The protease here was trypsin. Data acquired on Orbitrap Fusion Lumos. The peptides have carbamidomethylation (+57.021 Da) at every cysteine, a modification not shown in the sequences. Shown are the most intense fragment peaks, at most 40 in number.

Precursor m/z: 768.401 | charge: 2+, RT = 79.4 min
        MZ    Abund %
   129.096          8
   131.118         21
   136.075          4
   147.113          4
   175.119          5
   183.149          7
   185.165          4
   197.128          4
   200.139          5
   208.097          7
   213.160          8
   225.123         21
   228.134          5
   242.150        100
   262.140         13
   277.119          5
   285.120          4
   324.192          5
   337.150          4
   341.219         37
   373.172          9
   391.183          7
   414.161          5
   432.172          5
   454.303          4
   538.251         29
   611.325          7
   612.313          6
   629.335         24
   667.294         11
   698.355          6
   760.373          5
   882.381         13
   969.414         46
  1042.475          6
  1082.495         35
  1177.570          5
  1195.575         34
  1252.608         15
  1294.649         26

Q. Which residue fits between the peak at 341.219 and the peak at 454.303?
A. Observed 113.084, residue mass 113.084, matched to leucine or isoleucine (L/I).

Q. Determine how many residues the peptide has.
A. The peptide has 13 residues.

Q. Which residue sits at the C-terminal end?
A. It is lysine (K).

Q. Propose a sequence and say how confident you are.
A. LQVLLSNTEFEDK, 0.99

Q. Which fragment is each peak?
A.
147.113	y(1)
185.165	int. VL-CO
200.139	int. QV-CO
213.160	int. VL
225.123	b(2)-NH3
228.134	int. QV
242.150	b(2)
262.140	y(2)
277.119	int. EF
324.192	b(3)-NH3
341.219	b(3)
373.172	y(3)-H2O
391.183	y(3)
432.172	int. SNTE
454.303	b(4)
538.251	y(4)
667.294	y(5)
882.381	y(7)
969.414	y(8)
1082.495	y(9)
1177.570	y(10)-H2O
1195.575	y(10)
1294.649	y(11)

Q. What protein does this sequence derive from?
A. Aminopeptidase (g.39303, A0A1B6FHQ9, Cuerna arida), residues 713 to 725.

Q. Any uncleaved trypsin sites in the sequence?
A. Missed sites: 0.

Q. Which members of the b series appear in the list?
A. b2, b3 and b4.

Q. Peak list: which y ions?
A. y1, y2, y3, y4, y5, y7, y8, y9, y10 and y11.